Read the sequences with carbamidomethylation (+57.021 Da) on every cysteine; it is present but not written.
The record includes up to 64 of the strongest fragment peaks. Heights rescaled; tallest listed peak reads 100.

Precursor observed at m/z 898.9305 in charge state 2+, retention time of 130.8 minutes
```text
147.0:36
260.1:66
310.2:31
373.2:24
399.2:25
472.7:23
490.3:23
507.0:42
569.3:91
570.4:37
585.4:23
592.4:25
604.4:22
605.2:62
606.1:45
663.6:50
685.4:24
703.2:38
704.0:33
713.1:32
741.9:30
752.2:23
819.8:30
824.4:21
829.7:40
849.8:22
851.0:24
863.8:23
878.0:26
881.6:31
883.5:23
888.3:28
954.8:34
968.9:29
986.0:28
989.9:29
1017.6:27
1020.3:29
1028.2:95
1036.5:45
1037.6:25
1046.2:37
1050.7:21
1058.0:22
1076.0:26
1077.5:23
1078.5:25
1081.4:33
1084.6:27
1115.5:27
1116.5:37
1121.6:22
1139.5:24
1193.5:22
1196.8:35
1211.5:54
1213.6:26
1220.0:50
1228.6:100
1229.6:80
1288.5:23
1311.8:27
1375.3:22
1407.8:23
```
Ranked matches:
#1 DNLGSDDPEGDIPVLLQ (0.85)
Elemental formula: C76H121N19O31
Calculated monoisotopic mass: 1795.8476 Da
Precursor error: -0.6 ppm
Explained intensity: 21%
Backbone bonds with an ion: 5 of 16
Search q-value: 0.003
From protein: Nipped-B-like protein (NIPBL, Q6KC79)
Residues: 81-97
Species: Homo sapiens
Precursor neutral mass: 1795.846 Da
Peptide ends: one end was not made by the enzyme
Order not shown by the fragments: D1-D11, P13-V14
Fragment annotation: 147.0 [y1+], 260.1 [y2+], 373.2 [y3+], 569.3 [y5+], 570.4 [y5+ 13C], 1115.5 [b11+], 1228.6 [b12+], 1229.6 [b12+ 13C]

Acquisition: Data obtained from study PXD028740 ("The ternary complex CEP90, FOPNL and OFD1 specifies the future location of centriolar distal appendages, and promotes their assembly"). The sample under study is from Homo sapiens. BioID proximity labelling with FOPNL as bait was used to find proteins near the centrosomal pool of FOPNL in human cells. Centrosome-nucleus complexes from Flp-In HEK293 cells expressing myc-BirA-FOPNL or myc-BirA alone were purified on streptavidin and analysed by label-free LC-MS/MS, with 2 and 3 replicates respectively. The sample: strain: HEK293 Flp-In T-REx; material: centrosome-nucleus complexes; extract: streptavidin pull-down (BioID). Peptides were generated by digestion with trypsin. The instrument was Orbitrap Fusion, and the fragmentation method was CID. Low-resolution MS/MS; allow 0.5 m/z on fragment masses.